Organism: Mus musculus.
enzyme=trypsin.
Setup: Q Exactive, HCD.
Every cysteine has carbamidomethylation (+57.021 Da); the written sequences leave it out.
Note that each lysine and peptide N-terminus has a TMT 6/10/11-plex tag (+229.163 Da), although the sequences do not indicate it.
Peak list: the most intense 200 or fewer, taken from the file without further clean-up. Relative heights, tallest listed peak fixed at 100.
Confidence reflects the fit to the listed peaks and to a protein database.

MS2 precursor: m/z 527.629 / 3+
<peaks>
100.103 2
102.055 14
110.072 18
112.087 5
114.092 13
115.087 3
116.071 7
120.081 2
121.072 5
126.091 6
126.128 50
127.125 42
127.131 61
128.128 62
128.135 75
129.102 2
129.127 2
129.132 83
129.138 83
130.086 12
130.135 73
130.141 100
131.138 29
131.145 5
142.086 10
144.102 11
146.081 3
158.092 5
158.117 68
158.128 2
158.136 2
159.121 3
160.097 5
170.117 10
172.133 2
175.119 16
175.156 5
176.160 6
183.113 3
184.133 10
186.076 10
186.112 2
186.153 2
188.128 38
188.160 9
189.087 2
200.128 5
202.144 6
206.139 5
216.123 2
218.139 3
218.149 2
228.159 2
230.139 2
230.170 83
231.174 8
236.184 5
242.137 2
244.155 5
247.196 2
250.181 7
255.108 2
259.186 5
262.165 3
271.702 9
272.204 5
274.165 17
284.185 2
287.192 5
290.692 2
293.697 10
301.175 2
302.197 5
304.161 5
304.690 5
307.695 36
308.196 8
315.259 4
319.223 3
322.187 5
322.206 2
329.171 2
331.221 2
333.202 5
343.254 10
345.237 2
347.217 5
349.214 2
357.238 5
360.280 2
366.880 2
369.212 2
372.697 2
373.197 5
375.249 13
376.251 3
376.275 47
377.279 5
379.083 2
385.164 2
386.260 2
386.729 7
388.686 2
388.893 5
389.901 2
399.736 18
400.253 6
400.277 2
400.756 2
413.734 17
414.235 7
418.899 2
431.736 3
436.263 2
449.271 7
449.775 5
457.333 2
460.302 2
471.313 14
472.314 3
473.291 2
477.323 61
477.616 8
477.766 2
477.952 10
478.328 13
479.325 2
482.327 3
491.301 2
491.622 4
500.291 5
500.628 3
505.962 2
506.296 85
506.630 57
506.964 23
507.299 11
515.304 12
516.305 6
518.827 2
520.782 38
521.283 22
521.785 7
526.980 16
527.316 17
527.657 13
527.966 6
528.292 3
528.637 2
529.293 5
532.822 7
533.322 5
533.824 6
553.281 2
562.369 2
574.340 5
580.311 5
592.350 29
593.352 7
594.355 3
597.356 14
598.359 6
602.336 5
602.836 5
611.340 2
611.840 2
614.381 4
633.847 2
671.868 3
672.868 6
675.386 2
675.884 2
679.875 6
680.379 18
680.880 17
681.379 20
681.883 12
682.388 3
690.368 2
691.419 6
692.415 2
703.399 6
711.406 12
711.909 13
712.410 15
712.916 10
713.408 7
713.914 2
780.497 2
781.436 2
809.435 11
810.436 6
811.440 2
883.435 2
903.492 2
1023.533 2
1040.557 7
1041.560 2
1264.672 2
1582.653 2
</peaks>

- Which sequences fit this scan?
  LRDM(+15.99)EVDTK, near certain, 99%

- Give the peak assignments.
  imm. E 102.055
imm. R-NH3 112.087
tag reporter 126.128
tag reporter 127.125
tag reporter 127.131
tag reporter 128.128
tag reporter 128.135
tag reporter 129.127
tag reporter 129.132
tag reporter 129.138
tag reporter 130.135
tag reporter 130.141
tag reporter 131.138
tag reporter 131.145
whole tag 230.170
whole tag+i 231.174
b2^2 250.181
b3^2 307.695
b3^2+i 308.196
a1 315.259
b1 343.254
b4-NH3^2 372.697
y1 376.275
y1+i 377.279
y2 477.323
b2-NH3 482.327
precursor-CH4SO^3 506.296
precursor-CH4SO^3+i 506.630
precursor-CH4SO^3+2i 506.964
precursor-CH4SO^3+3i 507.299
y3-H2O 574.340
y3 592.350
y3+i 593.352
y3+2i 594.355
b3-NH3 597.356
b3-NH3+i 598.359
b3 614.381
y4 691.419
y6-CH4SO 903.492
b7-CH4SO 1040.557
b7-CH4SO+i 1041.560